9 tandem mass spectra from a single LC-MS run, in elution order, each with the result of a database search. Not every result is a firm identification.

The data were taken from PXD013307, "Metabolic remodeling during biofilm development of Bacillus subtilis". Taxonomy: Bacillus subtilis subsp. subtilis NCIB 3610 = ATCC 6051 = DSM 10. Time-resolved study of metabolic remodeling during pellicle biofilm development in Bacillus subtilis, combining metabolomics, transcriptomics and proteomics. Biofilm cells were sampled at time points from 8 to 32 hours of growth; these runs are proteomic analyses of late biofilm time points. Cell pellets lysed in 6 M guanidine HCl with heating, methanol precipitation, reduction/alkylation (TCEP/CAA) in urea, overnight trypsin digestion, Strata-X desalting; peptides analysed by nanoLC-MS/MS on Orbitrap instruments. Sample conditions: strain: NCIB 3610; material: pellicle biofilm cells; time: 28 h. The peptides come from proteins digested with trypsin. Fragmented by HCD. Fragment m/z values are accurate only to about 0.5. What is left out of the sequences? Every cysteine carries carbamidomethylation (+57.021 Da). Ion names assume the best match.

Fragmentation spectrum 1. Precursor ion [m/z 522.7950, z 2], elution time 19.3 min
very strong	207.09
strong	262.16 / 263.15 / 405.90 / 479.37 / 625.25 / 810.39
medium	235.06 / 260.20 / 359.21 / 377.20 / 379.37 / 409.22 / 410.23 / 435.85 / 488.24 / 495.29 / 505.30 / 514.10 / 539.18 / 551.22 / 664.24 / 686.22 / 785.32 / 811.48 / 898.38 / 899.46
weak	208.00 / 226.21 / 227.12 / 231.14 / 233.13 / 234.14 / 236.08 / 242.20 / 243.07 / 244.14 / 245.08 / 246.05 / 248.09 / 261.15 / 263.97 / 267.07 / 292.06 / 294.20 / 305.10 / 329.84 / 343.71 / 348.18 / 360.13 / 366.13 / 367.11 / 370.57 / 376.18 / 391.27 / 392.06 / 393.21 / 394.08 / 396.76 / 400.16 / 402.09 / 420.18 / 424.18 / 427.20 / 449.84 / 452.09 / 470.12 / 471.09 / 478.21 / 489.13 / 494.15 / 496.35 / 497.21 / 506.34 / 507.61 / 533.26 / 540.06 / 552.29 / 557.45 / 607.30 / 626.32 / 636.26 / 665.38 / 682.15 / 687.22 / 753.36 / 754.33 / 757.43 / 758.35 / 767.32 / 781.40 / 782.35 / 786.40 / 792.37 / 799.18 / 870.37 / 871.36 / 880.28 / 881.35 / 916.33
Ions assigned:
  260.20 y2 +LK
  359.21 y3 +V
  488.24 y4 +E
  625.25 y5 +H
  753.36 y6 +K
  377.20 y6²⁺
  810.39 y7 +G
  405.90 y7²⁺
  479.37 y8²⁺ +F
  235.06 b2 +SF
  292.06 b3 +G
  420.18 b4 +K
  686.22 b6 +HE
  785.32 b7 +V
  393.21 b7²⁺
  898.38 b8 +L
  607.30 y5-H2O
  792.37 y7-H2O
  402.09 b4-H2O
  539.18 b5-H2O
  767.32 b7-H2O
  881.35 b8-NH3
  207.09 a2
  360.13 y3 13C
  489.13 y4 13C
  540.06 b5-H2O 13C
  626.32 y5 13C
  687.22 b6 13C
  754.33 y6 13C
  786.40 b7 13C
  811.48 y7 13C
  899.46 b8 13C
Interpretation: SFGKHEVLK
Conf.: 99%
Alternatives: nothing close
Modifications: none | Stretches of unproven order: none

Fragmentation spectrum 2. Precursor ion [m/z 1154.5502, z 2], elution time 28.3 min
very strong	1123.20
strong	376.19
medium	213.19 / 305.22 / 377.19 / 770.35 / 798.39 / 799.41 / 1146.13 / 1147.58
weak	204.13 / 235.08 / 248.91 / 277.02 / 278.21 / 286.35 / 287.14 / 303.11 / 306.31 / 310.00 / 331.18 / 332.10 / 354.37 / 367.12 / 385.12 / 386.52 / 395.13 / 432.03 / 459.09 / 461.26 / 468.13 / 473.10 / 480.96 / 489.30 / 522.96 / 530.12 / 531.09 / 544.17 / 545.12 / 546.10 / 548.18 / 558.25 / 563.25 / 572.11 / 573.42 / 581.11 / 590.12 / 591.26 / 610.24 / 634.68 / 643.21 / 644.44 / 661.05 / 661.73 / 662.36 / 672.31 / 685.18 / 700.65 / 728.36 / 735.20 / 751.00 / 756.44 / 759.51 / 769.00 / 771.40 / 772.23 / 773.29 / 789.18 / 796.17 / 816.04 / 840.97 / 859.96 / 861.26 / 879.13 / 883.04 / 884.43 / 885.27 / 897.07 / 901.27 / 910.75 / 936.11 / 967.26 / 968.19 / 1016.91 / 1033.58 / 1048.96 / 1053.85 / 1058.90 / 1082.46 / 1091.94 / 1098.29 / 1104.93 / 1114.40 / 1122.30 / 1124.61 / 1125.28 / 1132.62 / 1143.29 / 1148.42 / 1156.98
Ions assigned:
  204.13 y2 +GK
  305.22 y3 +T
  610.24 y6 +SM(+15.99)A
  773.29 y7 +Y
  213.19 b2 +VL
  489.30 b4 +YI
  798.39 b7 +TAH
  1147.58 b10 +PHD
  643.21 b6-H2O
  461.26 a4
  770.35 a7
  376.19 y4 or b3
  1148.42 b10 13C
Interpretation: VLYITAHPHDEATSYSM(+15.99)ATGK
Conf.: 98%
Alternatives: nothing close
Modifications: oxidation on M17 | Stretches of unproven order: V1-L2, Y3-I4, T5-H7, P8-D10, E11-S14, S16-A18, G20-K21

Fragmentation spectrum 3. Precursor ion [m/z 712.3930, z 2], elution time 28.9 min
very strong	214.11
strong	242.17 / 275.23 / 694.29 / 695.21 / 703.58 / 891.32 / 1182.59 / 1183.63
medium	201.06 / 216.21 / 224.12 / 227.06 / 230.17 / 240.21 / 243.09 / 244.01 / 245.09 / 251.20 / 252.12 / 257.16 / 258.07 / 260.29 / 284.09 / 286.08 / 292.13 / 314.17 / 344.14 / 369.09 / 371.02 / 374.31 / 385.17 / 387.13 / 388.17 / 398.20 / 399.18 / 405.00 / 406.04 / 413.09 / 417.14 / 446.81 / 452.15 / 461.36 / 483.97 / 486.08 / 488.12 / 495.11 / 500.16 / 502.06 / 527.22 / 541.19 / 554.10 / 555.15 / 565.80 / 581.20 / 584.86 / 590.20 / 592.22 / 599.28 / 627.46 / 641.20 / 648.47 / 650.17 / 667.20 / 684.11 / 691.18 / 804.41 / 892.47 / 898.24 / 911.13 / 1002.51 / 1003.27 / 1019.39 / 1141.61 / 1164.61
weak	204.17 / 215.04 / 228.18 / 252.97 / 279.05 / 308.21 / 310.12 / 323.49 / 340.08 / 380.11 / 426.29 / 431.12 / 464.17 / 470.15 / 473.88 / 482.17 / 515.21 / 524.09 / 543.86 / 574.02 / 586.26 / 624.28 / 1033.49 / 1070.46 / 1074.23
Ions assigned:
  275.23 y2 +KK
  374.31 y3 +V
  461.36 y4 +S
  590.20 y5 +E
  691.18 y6 +T
  804.41 y7 +I
  891.32 y8 +S
  1019.39 y9 +Q
  1182.59 y10 +Y
  242.17 b2 +QI
  405.00 b3 +Y
  224.12 b2-H2O
  387.13 b3-H2O
  388.17 b3-NH3
  515.21 b4-H2O
  214.11 a2
  703.58 p-H2O²⁺
  892.47 y8 13C
  1183.63 y10 13C
Interpretation: QIYQSITESVKK
Conf.: 99%
Alternatives: nothing close
Modifications: none | Stretches of unproven order: Q1-I2

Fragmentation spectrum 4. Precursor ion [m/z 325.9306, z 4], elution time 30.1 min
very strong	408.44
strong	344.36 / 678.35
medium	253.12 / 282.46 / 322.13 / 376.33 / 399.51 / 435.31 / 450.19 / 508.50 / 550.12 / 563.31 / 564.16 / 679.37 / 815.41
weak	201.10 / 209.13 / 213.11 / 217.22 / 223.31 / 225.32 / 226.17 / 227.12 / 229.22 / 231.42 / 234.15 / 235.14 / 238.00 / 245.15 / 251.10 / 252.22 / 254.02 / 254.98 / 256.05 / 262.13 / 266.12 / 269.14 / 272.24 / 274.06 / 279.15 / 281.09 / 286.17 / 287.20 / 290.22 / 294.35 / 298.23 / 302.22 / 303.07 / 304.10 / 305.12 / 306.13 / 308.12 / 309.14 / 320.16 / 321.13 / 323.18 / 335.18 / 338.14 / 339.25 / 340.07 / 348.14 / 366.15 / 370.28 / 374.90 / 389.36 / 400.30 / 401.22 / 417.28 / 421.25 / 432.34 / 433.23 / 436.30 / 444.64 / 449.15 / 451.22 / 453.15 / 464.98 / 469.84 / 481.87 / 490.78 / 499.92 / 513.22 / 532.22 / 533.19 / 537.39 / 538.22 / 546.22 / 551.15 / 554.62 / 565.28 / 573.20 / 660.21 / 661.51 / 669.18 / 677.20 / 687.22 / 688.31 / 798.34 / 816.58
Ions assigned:
  450.19 y3 +FRK
  563.31 y4 +I
  678.35 y5 +D
  815.41 y6 +H
  408.44 y6²⁺
  508.50 y8²⁺ +SI
  451.22 y3 13C
  679.37 y5 13C
  816.58 y6 13C
Interpretation: VGESIHDIFRK
Conf.: 99%
Alternatives: nothing close
Modifications: none | Stretches of unproven order: V1-E3, S4-I5, F9-K11

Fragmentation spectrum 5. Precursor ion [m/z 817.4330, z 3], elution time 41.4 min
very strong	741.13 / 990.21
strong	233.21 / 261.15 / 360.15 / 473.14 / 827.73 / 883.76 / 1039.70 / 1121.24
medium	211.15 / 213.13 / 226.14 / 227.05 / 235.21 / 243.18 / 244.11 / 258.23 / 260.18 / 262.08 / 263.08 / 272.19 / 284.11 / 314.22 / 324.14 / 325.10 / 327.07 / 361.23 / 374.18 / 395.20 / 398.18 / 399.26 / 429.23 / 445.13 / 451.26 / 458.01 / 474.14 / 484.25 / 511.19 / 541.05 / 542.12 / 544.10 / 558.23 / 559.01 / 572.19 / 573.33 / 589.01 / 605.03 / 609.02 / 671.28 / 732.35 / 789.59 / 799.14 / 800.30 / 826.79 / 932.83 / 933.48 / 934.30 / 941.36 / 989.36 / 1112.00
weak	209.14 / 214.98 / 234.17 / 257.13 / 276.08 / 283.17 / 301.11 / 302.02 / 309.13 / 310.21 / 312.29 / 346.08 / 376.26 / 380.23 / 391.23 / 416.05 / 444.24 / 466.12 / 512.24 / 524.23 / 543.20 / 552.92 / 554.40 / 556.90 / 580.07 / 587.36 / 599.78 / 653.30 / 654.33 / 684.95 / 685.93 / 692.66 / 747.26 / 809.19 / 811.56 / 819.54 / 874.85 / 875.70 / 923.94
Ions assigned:
  544.10 y4
  741.13 y12²⁺
  826.79 y14²⁺ +GD
  883.76 y15²⁺ +L
  932.83 y16²⁺ +V
  989.36 y17²⁺ +L
  211.15 b2 +IP
  374.18 b3 +Y
  473.14 b4 +V
  554.40 b10²⁺
  747.26 b13²⁺ +EEQ
  346.08 a3
  474.14 b4 13C
Interpretation: IPYVLVLGDHEEQENAVNVRR
Conf.: 99%
Alternatives: nothing close
Modifications: none | Stretches of unproven order: I1-P2, G8-D9, E11-Q13, E14-V17, N18-R21

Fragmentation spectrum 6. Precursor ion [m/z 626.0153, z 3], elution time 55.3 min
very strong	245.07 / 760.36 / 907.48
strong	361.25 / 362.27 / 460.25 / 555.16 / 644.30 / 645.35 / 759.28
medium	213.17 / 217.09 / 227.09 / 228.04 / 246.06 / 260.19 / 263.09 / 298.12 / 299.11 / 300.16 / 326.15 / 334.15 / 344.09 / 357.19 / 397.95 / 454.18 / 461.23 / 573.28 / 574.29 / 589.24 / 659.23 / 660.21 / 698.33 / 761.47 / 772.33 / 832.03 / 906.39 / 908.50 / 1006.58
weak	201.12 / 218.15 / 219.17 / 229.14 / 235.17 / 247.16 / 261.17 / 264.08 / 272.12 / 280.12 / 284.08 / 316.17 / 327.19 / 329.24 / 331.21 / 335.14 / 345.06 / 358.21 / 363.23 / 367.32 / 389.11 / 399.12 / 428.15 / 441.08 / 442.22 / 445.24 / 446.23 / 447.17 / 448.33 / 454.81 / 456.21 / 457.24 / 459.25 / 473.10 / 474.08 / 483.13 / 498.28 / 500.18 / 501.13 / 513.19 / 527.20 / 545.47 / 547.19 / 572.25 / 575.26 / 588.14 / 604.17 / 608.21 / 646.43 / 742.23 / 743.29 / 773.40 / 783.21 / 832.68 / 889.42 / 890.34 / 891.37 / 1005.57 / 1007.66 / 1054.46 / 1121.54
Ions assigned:
  331.21 y3 +LAK
  459.25 y4 +Q
  659.23 y6 +SI
  772.33 y7 +L
  213.17 b2 +VI
  326.15 b3 +I
  298.12 a3
  660.21 y6 13C
Interpretation: VIIDMGTGPGYLSIQLAK
Conf.: 99%
Alternatives: nothing close
Modifications: none | Stretches of unproven order: V1-I2, D4-Y11, S13-I14, L16-K18

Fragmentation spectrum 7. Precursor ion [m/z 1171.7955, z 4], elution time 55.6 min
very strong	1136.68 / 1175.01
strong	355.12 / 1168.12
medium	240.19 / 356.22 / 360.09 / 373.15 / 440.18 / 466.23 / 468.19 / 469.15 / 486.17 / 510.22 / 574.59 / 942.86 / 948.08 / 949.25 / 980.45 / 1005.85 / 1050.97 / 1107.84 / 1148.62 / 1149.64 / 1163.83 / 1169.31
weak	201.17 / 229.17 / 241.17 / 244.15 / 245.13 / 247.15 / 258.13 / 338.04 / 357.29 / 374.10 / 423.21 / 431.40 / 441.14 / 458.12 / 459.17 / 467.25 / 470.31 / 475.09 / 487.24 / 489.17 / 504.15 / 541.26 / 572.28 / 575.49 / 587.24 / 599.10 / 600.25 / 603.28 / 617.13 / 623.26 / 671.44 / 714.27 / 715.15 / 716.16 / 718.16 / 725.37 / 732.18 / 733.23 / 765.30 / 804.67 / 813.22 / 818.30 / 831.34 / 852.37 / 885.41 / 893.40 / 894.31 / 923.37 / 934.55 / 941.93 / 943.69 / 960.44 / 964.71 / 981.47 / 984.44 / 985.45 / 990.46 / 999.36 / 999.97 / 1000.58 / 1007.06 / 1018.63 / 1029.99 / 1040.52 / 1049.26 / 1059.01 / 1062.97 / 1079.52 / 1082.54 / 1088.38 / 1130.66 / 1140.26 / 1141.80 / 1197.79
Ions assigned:
  338.04 y2 +YR
  466.23 y3 +Q
  725.37 y6 +GSD
  1130.66 y9 +YLE
  948.08 y16²⁺
  258.13 b2 +EQ
  373.15 b3 +D
  486.17 b4 +I
  617.13 b5 +M
  732.18 b6 +D
  831.34 b7 +V
  240.19 b2-H2O
  355.12 b3-H2O
  468.19 b4-H2O
  599.10 b5-H2O
  714.27 b6-H2O
  356.22 b3-H2O 13C
  374.10 b3 13C
  467.25 y3 13C
  469.15 b4-H2O 13C
  487.24 b4 13C
  715.15 b6-H2O 13C
  733.23 b6 13C
Interpretation: EQDIMDVWFDSGSSHQAVLEERDDLVRPADLYLEGSDQYR
Conf.: 90%
Alternatives: nothing close
Modifications: none | Stretches of unproven order: E1-Q2, W8-D24, L25-L31, Y32-E34, G35-D37, Y39-R40

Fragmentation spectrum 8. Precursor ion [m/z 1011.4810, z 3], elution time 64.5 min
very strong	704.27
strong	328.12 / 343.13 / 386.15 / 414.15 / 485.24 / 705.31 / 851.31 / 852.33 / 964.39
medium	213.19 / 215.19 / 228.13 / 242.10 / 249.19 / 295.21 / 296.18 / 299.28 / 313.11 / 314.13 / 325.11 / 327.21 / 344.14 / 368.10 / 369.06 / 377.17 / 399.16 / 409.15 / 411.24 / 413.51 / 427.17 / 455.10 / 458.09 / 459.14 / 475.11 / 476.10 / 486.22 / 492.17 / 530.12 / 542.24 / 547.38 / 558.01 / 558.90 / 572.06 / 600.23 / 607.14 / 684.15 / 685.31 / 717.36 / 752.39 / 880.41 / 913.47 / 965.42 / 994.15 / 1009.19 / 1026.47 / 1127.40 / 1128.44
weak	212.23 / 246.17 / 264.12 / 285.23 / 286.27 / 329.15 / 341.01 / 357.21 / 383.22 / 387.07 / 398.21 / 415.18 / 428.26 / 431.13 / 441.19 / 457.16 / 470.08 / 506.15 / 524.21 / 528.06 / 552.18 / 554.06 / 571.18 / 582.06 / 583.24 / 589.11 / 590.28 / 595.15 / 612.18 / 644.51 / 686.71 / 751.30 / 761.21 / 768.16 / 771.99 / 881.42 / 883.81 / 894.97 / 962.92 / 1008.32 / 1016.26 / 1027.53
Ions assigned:
  246.17 y2 +VK
  377.17 y3 +M
  492.17 y4 +D
  607.14 y5 +D
  704.27 y6 +P
  851.31 y7 +F
  964.39 y8 +L
  1127.40 y9 +Y
  343.13 b3 +DVQ
  414.15 b4 +A
  485.24 b5 +A
  600.23 b6 +D
  1026.47 b10
  751.30 b14²⁺
  228.13 y2-H2O
  325.11 b3-H2O
  386.15 a4
  415.18 b4 13C
  486.22 b5 13C
  705.31 y6 13C
  852.33 y7 13C
  965.42 y8 13C
  1027.53 b10 13C
  1128.44 y9 13C
Interpretation: DVQAADPDTLPNTYLQYYLFPDDMVK
Conf.: 99%
Alternatives: nothing close
Modifications: none | Stretches of unproven order: D1-Q3, P7-L10, P11-Y14, L15-Y17, V25-K26

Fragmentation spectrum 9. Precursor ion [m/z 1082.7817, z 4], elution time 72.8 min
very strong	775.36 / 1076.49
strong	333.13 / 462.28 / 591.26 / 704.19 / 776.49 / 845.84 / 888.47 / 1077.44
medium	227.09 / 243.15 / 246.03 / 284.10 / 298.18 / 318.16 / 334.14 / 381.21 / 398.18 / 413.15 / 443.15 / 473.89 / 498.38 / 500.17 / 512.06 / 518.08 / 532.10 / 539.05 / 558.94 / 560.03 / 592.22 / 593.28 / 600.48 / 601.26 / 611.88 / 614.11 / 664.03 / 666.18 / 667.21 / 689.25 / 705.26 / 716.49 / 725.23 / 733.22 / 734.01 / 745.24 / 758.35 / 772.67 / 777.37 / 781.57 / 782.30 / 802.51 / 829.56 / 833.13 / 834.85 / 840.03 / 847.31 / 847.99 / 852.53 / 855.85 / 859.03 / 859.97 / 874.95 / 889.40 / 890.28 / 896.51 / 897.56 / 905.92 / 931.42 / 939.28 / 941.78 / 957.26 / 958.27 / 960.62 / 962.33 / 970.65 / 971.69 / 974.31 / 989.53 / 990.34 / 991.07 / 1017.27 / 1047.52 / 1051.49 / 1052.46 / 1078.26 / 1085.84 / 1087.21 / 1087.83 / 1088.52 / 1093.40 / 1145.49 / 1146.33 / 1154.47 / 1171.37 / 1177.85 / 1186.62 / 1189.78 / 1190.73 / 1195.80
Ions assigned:
  333.13 y3 +GTR
  462.28 y4 +E
  591.26 y5 +E
  704.19 y6 +I
  775.36 y7 +A
  888.47 y8 +I
  989.53 y9 +T
  1076.49 y10 +S
  318.16 b3 +TTD
  1051.49 b10
  758.35 y7-NH3
  500.17 b5-H2O
  1154.47 y21²⁺ or b22²⁺
  592.22 y5 13C
  705.26 y6 13C
  776.49 y7 13C
  889.40 y8 13C
  990.34 y9 13C
  1077.44 y10 13C
Interpretation: TTDVTGIIHLPEGVEMVMPGDNTEM(+15.99)NVELISTIAIEEGTR
Conf.: 45%
Alternatives: TTDVTGIIHLPEGVEMVM(+15.99)PGDNTEMNVELISTIAIEEGTR - 30%; TTDVTGIIHLPEGVEM(+15.99)VMPGDNTEMNVELISTIAIEEGTR - 15%